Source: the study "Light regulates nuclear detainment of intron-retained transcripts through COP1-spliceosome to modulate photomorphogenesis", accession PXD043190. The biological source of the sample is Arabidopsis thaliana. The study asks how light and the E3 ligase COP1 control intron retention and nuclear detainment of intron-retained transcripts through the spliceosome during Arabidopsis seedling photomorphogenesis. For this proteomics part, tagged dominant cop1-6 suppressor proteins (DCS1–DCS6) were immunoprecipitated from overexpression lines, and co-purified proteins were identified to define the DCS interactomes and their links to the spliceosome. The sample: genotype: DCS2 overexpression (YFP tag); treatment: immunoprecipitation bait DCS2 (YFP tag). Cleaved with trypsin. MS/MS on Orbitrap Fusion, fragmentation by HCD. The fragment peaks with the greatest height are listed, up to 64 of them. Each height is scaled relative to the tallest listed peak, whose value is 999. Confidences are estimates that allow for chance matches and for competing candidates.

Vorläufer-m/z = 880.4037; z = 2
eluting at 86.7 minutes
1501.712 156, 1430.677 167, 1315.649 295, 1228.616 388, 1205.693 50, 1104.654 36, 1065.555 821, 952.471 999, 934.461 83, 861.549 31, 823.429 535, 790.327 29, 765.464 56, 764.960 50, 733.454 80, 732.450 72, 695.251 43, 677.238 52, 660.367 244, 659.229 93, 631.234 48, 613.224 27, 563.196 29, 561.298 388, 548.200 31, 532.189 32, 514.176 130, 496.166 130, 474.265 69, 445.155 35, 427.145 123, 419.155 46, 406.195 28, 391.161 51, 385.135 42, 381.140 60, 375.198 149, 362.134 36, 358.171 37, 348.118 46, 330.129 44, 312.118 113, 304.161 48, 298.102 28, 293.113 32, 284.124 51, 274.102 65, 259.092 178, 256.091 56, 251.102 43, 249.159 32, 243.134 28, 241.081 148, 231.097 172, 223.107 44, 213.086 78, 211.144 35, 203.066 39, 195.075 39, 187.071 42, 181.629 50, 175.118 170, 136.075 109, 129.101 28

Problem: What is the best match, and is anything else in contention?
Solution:
1. EEADSYIEYVSVAER, probability 99%

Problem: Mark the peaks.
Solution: 136.075 -> imm Y, 175.118 -> y1, 187.071 -> int(AD), 203.066 -> int(DS), 223.107 -> int(SY-CO), 231.097 -> a2, 241.081 -> b2-H2O, 243.134 -> int(IE), 251.102 -> int(SY), 256.091 -> int(ADS-H2O), 259.092 -> b2, 274.102 -> int(ADS), 293.113 -> int(EY), 304.161 -> y2, 312.118 -> b3-H2O, 330.129 -> b3, 358.171 -> y3-NH3, 375.198 -> y3, 406.195 -> int(YIE), 427.145 -> b4-H2O, 445.155 -> b4, 474.265 -> y4, 514.176 -> b5-H2O, 532.189 -> b5, 561.298 -> y5, 660.367 -> y6, 677.238 -> b6-H2O, 695.251 -> b6, 790.327 -> b7-H2O, 823.429 -> y7, 934.461 -> y8-H2O, 952.471 -> y8, 1065.555 -> y9, 1228.616 -> y10, 1315.649 -> y11, 1430.677 -> y12, 1501.712 -> y13

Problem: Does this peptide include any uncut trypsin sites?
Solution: Zero missed sites.